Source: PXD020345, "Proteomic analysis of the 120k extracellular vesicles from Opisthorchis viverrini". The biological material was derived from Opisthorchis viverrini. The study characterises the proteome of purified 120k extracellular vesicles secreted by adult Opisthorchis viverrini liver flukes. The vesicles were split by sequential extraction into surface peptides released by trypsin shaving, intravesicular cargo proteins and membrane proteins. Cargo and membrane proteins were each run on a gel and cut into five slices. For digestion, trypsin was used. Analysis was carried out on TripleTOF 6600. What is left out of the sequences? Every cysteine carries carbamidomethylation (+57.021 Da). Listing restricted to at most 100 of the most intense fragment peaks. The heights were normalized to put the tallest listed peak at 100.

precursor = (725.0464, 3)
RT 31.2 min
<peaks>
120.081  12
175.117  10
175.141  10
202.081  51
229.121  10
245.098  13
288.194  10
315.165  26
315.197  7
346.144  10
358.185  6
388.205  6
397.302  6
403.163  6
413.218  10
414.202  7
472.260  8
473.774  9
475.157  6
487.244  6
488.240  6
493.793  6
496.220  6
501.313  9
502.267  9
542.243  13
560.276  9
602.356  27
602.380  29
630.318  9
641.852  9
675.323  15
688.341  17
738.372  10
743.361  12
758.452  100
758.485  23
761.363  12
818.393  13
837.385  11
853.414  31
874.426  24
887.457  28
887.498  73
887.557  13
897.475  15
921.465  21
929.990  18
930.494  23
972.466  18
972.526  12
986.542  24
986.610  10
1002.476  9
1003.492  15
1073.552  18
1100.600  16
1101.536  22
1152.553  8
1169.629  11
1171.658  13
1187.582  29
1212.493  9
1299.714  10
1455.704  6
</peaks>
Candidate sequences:
* SNIPM[+15.9949]TTLQANVEGVTNVLR	almost certain, 99%
Elemental formula: C91H157N27O32S | Theoretical neutral mass: 2172.1209 Da | Precursor error: -1.6 ppm | Share of listed intensity explained: 62% | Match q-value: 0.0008 | Protein: V-SNARE coiled-coil homology domain-containing protein (T265_03029, A0A074ZTV1) | Neutral mass: 2172.117 Da | Residues whose order the peaks leave open: S1-N2, P4-T7, G14-V15, N17-V18
Fragment ions: [(175.117, "y1"), (202.081, "b2"), (229.121, "internal VE"), (245.098, "internal PM[+15.9949]"), (288.194, "y2"), (315.165, "b3"), (346.144, "internal PM[+15.9949]T"), (358.185, "internal IPM[+15.9949]"), (413.218, "internal QANV"), (414.202, "internal ANVE"), (493.793, "y9^2"), (501.313, "y4"), (542.243, "b5-17"), (560.276, "internal PM[+15.9949]TTL"), (602.356, "y5"), (641.852, "y12-17^2"), (688.341, "internal PM[+15.9949]TTLQ"), (743.361, "b7-18"), (758.452, "y7"), (761.363, "b7"), (874.426, "b8"), (887.498, "y8"), (921.465, "y17-17^2"), (929.990, "y17^2"), (930.494, "y17^2 isotope"), (986.542, "y9"), (1002.476, "b9"), (1073.552, "b10"), (1100.600, "y10"), (1171.658, "y11"), (1187.582, "b11"), (1299.714, "y12"), (1455.704, "b14-17")]